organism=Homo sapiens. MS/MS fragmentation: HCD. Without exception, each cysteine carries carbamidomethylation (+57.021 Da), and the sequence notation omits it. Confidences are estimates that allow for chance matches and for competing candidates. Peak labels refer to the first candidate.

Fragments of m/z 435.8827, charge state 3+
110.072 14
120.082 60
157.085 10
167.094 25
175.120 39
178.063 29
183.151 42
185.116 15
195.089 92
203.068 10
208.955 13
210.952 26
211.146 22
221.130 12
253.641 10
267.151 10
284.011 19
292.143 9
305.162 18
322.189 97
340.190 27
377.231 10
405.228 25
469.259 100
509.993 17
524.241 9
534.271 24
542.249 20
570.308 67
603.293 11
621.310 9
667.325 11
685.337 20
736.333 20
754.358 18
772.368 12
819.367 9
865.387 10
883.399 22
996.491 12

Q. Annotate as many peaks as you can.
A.
y1 +R 175.120
y2 +F 322.189
y3 +F 469.259
y4 +T 570.308
y5 +D 685.337
y6 +S 772.368
b2 +GH 195.089
b3 +P 292.143
b4 +L 405.228
b5 +E 534.271
b6 +S 621.310
b7 +D 736.333
y2-NH3 305.162
y5-H2O 667.325
y6-H2O 754.358
y7-H2O 883.399
y8-H2O 996.491
b6-H2O 603.293
b8-H2O 819.367
a2 167.094
a4 377.231
int(PL-CO) 183.151
int(SD) 203.068
int(PL) 211.146
int(PLE) 340.190
int(PLESD) 542.249
imm H 110.072
imm F 120.082

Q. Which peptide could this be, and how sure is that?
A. GHPLESDTFFR
Est. probability: 99%
Alternatives: none

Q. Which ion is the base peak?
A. m/z 469.259 is y3: the last 3 residues (FFR), charge 1+.